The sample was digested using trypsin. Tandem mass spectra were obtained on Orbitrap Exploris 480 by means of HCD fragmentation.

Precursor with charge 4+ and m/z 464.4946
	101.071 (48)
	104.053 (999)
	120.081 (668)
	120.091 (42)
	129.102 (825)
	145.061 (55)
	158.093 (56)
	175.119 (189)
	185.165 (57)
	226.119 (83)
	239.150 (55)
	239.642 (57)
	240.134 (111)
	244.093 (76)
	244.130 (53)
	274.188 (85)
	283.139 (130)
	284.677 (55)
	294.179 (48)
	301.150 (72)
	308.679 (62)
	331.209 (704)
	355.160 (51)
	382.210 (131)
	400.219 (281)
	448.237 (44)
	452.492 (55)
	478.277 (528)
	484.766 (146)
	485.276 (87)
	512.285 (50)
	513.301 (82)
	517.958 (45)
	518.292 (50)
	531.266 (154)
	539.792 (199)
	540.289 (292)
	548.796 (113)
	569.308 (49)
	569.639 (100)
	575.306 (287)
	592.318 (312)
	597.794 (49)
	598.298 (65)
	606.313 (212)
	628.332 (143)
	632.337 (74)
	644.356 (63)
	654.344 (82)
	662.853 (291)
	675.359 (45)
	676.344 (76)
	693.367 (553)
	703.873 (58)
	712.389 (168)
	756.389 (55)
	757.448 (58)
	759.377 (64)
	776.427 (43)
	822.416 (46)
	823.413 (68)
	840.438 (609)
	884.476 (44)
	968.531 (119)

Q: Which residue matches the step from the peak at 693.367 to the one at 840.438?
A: Observed 147.071, residue mass 147.068, matched to phenylalanine (F).

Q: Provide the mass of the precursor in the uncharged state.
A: Mass (neutral) 1853.949 Da, computed as (m/z − 1.00728) × 4.

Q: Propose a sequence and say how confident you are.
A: MGDKVIDQKFTNFGVR
Match confidence: firm, 99%

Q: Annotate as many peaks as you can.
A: 101.071 -> Imm-Q, 104.053 -> Imm-M, 120.081 -> Imm-F, 158.093 -> y1-17, 175.119 -> y1, 239.642 -> y4^2, 244.093 -> DQ internal, 244.130 -> DK internal, 274.188 -> y2, 301.150 -> GDK internal, 331.209 -> y3, 400.219 -> GDKV internal, 478.277 -> y4, 484.766 -> y8^2, 517.958 -> y13^3, 518.292 -> y13^3 iso1, 531.266 -> b5, 539.792 -> y9-18^2, 540.289 -> y9-17^2, 548.796 -> y9^2, 575.306 -> y15^3, 592.318 -> y5, 597.794 -> y10-17^2, 598.298 -> y10-17^2 iso1, 606.313 -> y10^2, 654.344 -> y11-17^2, 662.853 -> y11^2, 675.359 -> y6-18, 676.344 -> y6-17, 693.367 -> y6, 703.873 -> y12-17^2, 712.389 -> y12^2, 759.377 -> b7, 776.427 -> y13^2, 822.416 -> y7-18, 823.413 -> y7-17, 840.438 -> y7, 968.531 -> y8

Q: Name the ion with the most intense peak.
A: The peak at m/z 104.053 comes from Imm-M, that is, the immonium ion of methionine.

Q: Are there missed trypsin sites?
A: 2 left uncut: after K4 and K9.